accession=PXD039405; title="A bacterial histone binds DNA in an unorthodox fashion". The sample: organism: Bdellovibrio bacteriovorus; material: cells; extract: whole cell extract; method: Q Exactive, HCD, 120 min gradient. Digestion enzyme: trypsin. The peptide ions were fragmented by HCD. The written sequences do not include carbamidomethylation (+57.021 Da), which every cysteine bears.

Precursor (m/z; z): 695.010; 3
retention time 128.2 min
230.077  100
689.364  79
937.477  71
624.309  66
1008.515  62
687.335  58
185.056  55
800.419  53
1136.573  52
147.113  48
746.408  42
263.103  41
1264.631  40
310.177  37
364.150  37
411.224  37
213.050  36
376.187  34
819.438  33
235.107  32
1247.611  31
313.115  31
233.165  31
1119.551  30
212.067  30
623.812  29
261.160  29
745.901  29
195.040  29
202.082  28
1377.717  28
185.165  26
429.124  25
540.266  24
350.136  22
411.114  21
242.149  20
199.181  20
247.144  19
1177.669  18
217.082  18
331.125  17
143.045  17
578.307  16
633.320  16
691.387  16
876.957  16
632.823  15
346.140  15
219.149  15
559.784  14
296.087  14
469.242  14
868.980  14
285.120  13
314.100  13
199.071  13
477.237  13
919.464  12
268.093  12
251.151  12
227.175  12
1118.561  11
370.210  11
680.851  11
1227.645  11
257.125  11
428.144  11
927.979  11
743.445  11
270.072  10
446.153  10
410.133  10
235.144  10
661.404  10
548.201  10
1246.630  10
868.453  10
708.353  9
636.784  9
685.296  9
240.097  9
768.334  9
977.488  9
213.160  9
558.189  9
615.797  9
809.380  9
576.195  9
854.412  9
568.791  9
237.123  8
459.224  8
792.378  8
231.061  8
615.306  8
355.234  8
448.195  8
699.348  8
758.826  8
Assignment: DNTDFLLQQAHLFETYK
Reliability: 99%
Other possibilities: none found
Bonds covered: 15 of 16 | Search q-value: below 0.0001 | Protein: Adventurous gliding motility protein U (B9G79_11430, A0A1Z3N9J3) | Order not fixed by the main ion series: D1-N2
Identified fragments:
* 147.113 = y1+ +K
* 310.177 = y2+ +Y
* 411.224 = y3+ +T
* 540.266 = y4+ +E
* 687.335 = y5+ +F
* 800.419 = y6+ +L
* 937.477 = y7+ +H
* 469.242 = y7++
* 1008.515 = y8+ +A
* 1136.573 = y9+ +Q
* 568.791 = y9++
* 1264.631 = y10+ +Q
* 632.823 = y10++
* 1377.717 = y11+ +L
* 689.364 = y11++
* 745.901 = y12++ +L
* 819.438 = y13++ +F
* 876.957 = y14++ +D
* 230.077 = b2+ +DN
* 331.125 = b3+ +T
* 446.153 = b4+ +D
* 919.464 = y7-H2O+
* 1118.561 = y9-H2O+
* 1119.551 = y9-NH3+
* 559.784 = y9-H2O++
* 1246.630 = y10-H2O+
* 1247.611 = y10-NH3+
* 623.812 = y10-H2O++
* 624.309 = y10-NH3++
* 680.851 = y11-NH3++
* 212.067 = b2-H2O+
* 213.050 = b2-NH3+
* 313.115 = b3-H2O+
* 314.100 = b3-NH3+
* 428.144 = b4-H2O+
* 429.124 = b4-NH3+
* 576.195 = b5-NH3+
* 202.082 = a2+
* 199.071 = internal TD-H2O
* 199.181 = internal LL-CO
* 217.082 = internal TD
* 227.175 = internal LL
* 233.165 = internal FL-CO
* 235.107 = internal DF-CO
* 242.149 = internal LQ
* 251.151 = internal HL
* 257.125 = internal QQ
* 261.160 = internal FL
* 263.103 = internal DF
* 346.140 = internal TDF-H2O
* 355.234 = internal LLQ
* 364.150 = internal TDF
* 370.210 = internal LQQ
* 376.187 = internal DFL
* 477.237 = internal TDFL
* 633.320 = y10++ isotope
* 746.408 = y12++ isotope